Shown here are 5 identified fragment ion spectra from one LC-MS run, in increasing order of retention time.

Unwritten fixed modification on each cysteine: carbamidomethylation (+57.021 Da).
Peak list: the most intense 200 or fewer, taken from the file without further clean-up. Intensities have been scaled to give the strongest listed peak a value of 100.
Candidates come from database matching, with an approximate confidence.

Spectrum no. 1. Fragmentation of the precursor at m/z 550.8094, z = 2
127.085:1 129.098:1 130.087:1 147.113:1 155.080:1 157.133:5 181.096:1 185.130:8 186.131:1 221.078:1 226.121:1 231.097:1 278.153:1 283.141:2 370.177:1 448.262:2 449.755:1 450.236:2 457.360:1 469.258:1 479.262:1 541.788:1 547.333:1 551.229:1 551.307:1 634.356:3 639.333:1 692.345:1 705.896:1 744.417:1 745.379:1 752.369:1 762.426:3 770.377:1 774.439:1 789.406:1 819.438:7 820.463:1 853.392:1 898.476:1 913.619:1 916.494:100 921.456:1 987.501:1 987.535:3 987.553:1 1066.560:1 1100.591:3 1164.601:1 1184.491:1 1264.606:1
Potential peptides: {"LAPGQSVGLMK": "99%"}
Ions assigned: 916.494 y(9), 185.130 b(2), 819.438 y(8), 157.133 a(2), 987.535 y(10), 762.426 y(7), 634.356 y(6), 448.262 y(4), 283.141 int PGQ, 450.236 b(5)-NH3, 278.153 y(2), 130.087 y(1)-NH3, 147.113 y(1), 547.333 y(5), 226.121 int APG, 186.131 b(2) isotope, 155.080 int PG, 744.417 y(7)-H2O, 898.476 y(9)-H2O

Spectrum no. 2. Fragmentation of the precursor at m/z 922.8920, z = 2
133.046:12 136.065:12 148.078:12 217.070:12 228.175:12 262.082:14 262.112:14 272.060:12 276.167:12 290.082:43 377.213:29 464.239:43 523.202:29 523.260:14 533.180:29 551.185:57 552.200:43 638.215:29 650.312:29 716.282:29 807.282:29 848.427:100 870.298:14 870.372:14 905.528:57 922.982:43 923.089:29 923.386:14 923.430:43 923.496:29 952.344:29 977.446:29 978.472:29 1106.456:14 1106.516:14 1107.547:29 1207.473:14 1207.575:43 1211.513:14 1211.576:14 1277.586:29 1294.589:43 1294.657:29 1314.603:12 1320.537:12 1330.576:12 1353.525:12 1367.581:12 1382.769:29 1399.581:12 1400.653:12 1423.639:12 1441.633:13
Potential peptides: {"CENFSTEEPTWSTTR": "99%"}
Ions assigned: 848.427 y(7), 551.185 b(4), 290.082 b(2), 464.239 y(4), 1207.575 y(10), 1294.589 y(11), 377.213 y(3), 533.180 b(4)-H2O, 638.215 b(5), 650.312 y(5), 1277.586 y(11)-NH3, 262.082 a(2), 1106.516 y(9), 1441.633 y(12), 276.167 y(2), 1423.639 y(12)-H2O

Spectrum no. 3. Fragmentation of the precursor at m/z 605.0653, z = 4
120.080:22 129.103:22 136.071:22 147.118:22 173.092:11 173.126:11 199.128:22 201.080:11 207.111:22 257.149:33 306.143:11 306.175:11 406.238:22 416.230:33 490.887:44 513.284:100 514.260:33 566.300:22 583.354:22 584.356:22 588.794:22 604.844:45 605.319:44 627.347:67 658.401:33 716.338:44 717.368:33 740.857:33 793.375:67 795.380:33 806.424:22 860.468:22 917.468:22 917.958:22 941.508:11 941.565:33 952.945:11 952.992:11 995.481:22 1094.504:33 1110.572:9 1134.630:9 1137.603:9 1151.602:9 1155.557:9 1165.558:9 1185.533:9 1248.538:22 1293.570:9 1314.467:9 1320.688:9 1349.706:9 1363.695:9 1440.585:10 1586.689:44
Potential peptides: {"KGAQEIIAQEDLHVVSDAPGSPR": "90%"}
Ions assigned: 513.284 y(5), 627.347 b(6), 416.230 y(4), 514.260 b(5), 717.368 b(13)++, 795.380 y(15)-NH3++, 120.080 b(3)-H2O++, 406.238 b(8)++, 566.300 y(6)-H2O, 806.424 precursor+++, 917.468 b(17)++, 952.992 b(18)++, 1349.706 y(13)

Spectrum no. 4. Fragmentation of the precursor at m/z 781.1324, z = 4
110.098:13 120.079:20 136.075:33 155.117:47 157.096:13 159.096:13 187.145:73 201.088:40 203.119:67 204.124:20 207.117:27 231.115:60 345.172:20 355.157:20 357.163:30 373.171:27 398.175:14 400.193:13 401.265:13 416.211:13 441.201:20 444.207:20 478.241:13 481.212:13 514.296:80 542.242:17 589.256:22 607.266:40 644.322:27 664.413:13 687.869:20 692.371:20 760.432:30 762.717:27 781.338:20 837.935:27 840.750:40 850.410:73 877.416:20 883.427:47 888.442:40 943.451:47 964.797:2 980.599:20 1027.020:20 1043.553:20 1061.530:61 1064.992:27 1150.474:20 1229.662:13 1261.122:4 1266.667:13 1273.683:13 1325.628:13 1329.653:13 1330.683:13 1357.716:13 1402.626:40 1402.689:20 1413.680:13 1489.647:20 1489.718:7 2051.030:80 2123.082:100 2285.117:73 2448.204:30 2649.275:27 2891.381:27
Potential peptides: {"VMSGVEAYYAGFATHYVTSDRLDQLATR": "90%"}
Ions assigned: 2051.030 y(18), 2285.117 y(20), 203.119 a(2), 1061.530 y(19)++, 231.115 b(2), 883.427 y(23)+++, 888.442 y(15)++, 136.075 imm Y, 2448.204 y(21), 357.163 b(4)-H2O, 373.171 int SGVE, 837.935 y(14)++, 2891.381 y(26), 1402.689 y(25)++, 120.079 imm F, 204.124 a(2) isotope, 687.869 y(12)++, 1357.716 y(12)-NH3

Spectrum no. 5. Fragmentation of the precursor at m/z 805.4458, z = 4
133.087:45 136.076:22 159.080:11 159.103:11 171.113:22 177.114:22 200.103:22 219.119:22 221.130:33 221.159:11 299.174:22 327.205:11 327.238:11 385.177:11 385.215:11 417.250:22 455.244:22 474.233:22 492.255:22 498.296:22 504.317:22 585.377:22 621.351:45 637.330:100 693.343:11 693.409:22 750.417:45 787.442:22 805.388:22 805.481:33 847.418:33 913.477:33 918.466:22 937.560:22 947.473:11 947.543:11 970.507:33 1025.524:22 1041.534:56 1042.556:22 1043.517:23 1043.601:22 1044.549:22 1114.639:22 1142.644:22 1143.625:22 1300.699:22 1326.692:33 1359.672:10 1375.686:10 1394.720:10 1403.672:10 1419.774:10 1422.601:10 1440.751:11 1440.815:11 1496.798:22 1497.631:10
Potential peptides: {"AKYELQNPVVVAQVLAGIGGAVAGYIGYLER": "90%"}
Ions assigned: 637.330 y(5), 1041.534 y(9), 621.351 b(11)++, 750.417 y(6), 847.418 b(7), 913.477 y(7), 970.507 y(8), 136.076 imm Y, 299.174 int VAQ, 417.250 y(3), 474.233 b(4)-H2O, 492.255 b(4), 1025.524 b(9)-H2O, 1142.644 b(10), 947.543 b(18)++, 1440.815 b(13), 1419.774 y(28)-H2O++

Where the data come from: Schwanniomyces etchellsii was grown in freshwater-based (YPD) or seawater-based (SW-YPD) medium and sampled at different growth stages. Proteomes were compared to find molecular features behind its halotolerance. Cells lysed, protein cleaned on 1D SDS-PAGE gel, trypsin digestion; nanoLC C18, 45 min gradient, TripleTOF 6600plus in SWATH mode, spectral library from gel slices. The digestion used trypsin. Which instrument? TripleTOF 6600+.